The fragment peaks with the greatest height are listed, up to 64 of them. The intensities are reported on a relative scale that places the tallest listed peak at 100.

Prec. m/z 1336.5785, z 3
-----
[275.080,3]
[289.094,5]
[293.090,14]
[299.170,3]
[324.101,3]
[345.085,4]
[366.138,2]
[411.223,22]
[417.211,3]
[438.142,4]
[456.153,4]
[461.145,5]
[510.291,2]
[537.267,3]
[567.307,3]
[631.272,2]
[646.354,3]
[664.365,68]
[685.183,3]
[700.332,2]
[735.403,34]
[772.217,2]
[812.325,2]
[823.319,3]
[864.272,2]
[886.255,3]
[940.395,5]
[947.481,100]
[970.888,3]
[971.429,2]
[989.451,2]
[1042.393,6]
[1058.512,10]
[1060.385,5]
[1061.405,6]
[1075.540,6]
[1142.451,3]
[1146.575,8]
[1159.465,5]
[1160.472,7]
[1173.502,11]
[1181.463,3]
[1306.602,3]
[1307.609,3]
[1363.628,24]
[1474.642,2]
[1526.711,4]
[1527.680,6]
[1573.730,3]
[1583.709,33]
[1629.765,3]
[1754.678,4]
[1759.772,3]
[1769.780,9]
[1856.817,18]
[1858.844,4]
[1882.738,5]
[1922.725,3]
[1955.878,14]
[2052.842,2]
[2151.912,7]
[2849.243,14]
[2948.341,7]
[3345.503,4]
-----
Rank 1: DSC(cam)QGDSGGPVVC(cam)NGELQGIVSWGYGC(cam)AQPDAPGVYTK with a sodium ion in place of a proton (+21.982 Da) (unlocalised), fairly high
Protein: Anionic trypsin-2 (Prss2, P07146) | Location: 194-231 | Taxon: Mus musculus
Marked peaks:
-----
[275.080,3] "internal-C(cam)N"
[289.094,5] "internal-C(cam)Q"
[293.090,14] "unassigned"
[299.170,3] "internal-LQG"
[324.101,3] "unassigned"
[345.085,4] "b3-H2O"
[366.138,2] "unassigned"
[411.223,22] "y3"
[417.211,3] "y8-NH3++"
[438.142,4] "internal-GYGC(cam)"
[456.153,4] "unassigned"
[461.145,5] "internal-C(cam)QGD"
[510.291,2] "y4"
[537.267,3] "internal-PDAPGV"
[567.307,3] "y5"
[631.272,2] "unassigned"
[646.354,3] "y6-H2O"
[664.365,68] "y6"
[685.183,3] "unassigned"
[700.332,2] "unassigned"
[735.403,34] "y7"
[772.217,2] "unassigned"
[812.325,2] "unassigned"
[823.319,3] "unassigned"
[864.272,2] "b9"
[886.255,3] "unassigned"
[940.395,5] "unassigned"
[947.481,100] "y9"
[970.888,3] "unassigned"
[971.429,2] "unassigned"
[989.451,2] "unassigned"
[1042.393,6] "b11-H2O"
[1058.512,10] "y10-NH3"
[1060.385,5] "b11"
[1061.405,6] "unassigned"
[1075.540,6] "y10"
[1142.451,3] "b12-NH3"
[1146.575,8] "y11"
[1159.465,5] "b12"
[1160.472,7] "unassigned"
[1173.502,11] "unassigned"
[1181.463,3] "unassigned"
[1306.602,3] "y12"
[1307.609,3] "y12 isotope"
[1363.628,24] "y13"
[1474.642,2] "y27++"
[1526.711,4] "y14"
[1527.680,6] "unassigned"
[1573.730,3] "unassigned"
[1583.709,33] "y15"
[1629.765,3] "y31++"
[1754.678,4] "b17"
[1759.772,3] "unassigned"
[1769.780,9] "y16"
[1856.817,18] "y17"
[1858.844,4] "unassigned"
[1882.738,5] "b18"
[1922.725,3] "b19-NH3"
[1955.878,14] "y18"
[2052.842,2] "b20"
[2151.912,7] "b21"
[2849.243,14] "y26"
[2948.341,7] "y27"
[3345.503,4] "y32"
-----

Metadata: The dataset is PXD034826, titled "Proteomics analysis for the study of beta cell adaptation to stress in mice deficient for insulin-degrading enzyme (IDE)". This sample is of Mus musculus origin. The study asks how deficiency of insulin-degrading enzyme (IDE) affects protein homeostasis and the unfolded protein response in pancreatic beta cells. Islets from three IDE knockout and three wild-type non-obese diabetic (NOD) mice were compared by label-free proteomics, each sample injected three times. The sample: strain: NOD; material: pancreatic islets. Protease for the digest: trypsin. Instrument = timsTOF. Fragment peaks have been charge-reduced to 1+ wherever their charge could be determined.